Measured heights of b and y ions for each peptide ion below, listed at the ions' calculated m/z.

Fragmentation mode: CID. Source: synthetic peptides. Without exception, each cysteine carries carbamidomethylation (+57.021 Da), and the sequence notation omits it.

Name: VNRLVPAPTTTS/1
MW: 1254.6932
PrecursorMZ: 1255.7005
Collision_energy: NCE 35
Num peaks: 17
370.2197 13 b3+
409.1929 2 y4+
483.3038 13 b4+
506.2457 62 y5+
577.2828 4 y6+
582.3722 35 b5+
674.3356 100 y7+
679.4250 4 b6+
750.4621 29 b7+
773.4039 15 y8+
847.5148 2 b8+
886.4880 3 y9+
948.5625 12 b9+
1042.5891 36 y10+
1049.6102 15 b10+
1150.6578 76 b11+
1156.6321 9 y11+

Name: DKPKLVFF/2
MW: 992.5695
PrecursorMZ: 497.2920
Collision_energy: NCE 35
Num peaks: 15
166.0863 7 y1+
244.1292 8 b2+
313.1547 22 y2+
341.1819 4 b3+
375.7311 3 y6++
412.2231 9 y3+
414.7525 18 b7++
439.7786 47 y7++
469.2769 18 b4+
525.3071 2 y4+
582.3610 3 b5+
653.4021 9 y5+
681.4294 23 b6+
750.4549 100 y6+
828.4978 20 b7+

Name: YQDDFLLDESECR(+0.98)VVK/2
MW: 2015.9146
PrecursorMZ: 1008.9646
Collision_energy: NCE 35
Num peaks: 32
292.1292 2 b2+
345.2496 7 y3+
407.1561 7 b3+
502.3347 5 y4+
522.1830 14 b4+
618.3005 2 y10++
662.3654 15 y5+
669.2515 12 b5+
748.3767 3 y12++
782.3356 23 b6+
791.4080 19 y6+
836.8434 1 b13++
863.4036 2 y14++
878.4400 46 y7+
886.3776 4 b14++
895.4196 34 b7+
927.4329 4 y15++
935.9118 3 b15++
1122.5095 100 y9+
1139.4891 20 b9+
1226.5211 8 b10+
1235.5936 81 y10+
1348.6777 36 y11+
1355.5637 8 b11+
1495.7461 16 y12+
1515.5944 5 b12+
1610.7731 6 y13+
1672.6796 5 b13+
1725.8000 15 y14+
1771.7479 5 b14+
1853.8585 3 y15+
1870.8164 13 b15+

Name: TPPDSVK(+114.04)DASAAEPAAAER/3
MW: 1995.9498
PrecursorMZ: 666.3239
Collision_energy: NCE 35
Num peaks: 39
199.1077 2 b2+
304.1616 1 y2+
307.6665 13 y6++
375.1987 3 y3+
411.1874 2 b4+
443.2249 1 y9++
446.2358 5 y4+
477.7300 1 b8++
486.7409 2 y10++
498.2195 2 b5+
513.2485 3 b9++
517.2729 5 y5+
556.7646 4 b10++
592.2831 12 b11++
597.2878 14 b6+
614.3256 100 y6+
627.8017 13 b12++
692.3230 29 b13++
700.8419 2 y13++
740.8494 2 b14++
743.3682 25 y7+
750.3761 1 y14++
776.3679 2 b15++
793.8921 1 y15++
811.8865 2 b16++
814.4053 24 y8+
839.4258 4 b7+
847.4050 1 b17++
851.4056 1 y16++
885.4424 7 y9+
899.9319 24 y17++
911.9263 1 b18++
954.4527 3 b8+
972.4745 5 y10+
1025.4899 2 b9+
1112.5219 1 b10+
1183.5590 1 b11+
1254.5961 1 b12+
1383.6387 4 b13+

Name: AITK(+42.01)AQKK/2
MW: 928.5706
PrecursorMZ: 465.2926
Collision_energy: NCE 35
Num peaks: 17
147.1128 6 y1+
185.1284 8 b2+
275.2078 4 y2+
286.1761 7 b3+
322.7081 2 y5++
328.1923 2 b6++
373.2320 56 y6++
392.2398 4 b7++
403.2664 5 y3+
429.7740 12 y7++
456.2816 100 b4+
474.3035 11 y4+
527.3188 6 b5+
644.4090 12 y5+
655.3774 5 b6+
745.4567 45 y6+
783.4723 6 b7+

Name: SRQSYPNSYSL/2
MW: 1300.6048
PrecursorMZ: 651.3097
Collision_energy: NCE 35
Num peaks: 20
219.1339 9 y2+
244.1404 1 b2+
372.1990 2 b3+
382.1973 4 y3+
417.1987 1 b7++
459.2310 5 b4+
460.7147 3 b8++
469.2293 2 y4+
542.2463 12 b9++
583.2722 1 y5+
585.7623 38 b10++
622.2944 100 b5+
680.3250 85 y6+
719.3471 2 b6+
833.3900 6 b7+
843.3883 4 y7+
920.4221 9 b8+
1058.4789 2 y9+
1083.4854 27 b9+
1170.5175 1 b10+

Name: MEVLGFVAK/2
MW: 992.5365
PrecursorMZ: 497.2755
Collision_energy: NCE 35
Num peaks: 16
218.1499 2 y2+
232.6470 17 y4++
261.0904 52 b2+
317.2183 2 y3+
360.1588 28 b3+
367.2340 2 y7++
464.2867 5 y4+
473.2428 16 b4+
521.3082 42 y5+
530.2643 2 b5+
634.3923 46 y6+
677.3327 1 b6+
733.4607 100 y7+
776.4011 2 b7+
847.4382 3 b8+
862.5033 17 y8+

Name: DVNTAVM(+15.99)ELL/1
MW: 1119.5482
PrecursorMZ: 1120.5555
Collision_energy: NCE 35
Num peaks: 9
501.2303 6 b5+
521.2640 16 y4+
600.2988 19 b6+
620.3324 13 y5+
747.3342 13 b7+
792.4172 6 y7+
876.3768 61 b8+
906.4601 6 y8+
989.4608 100 b9+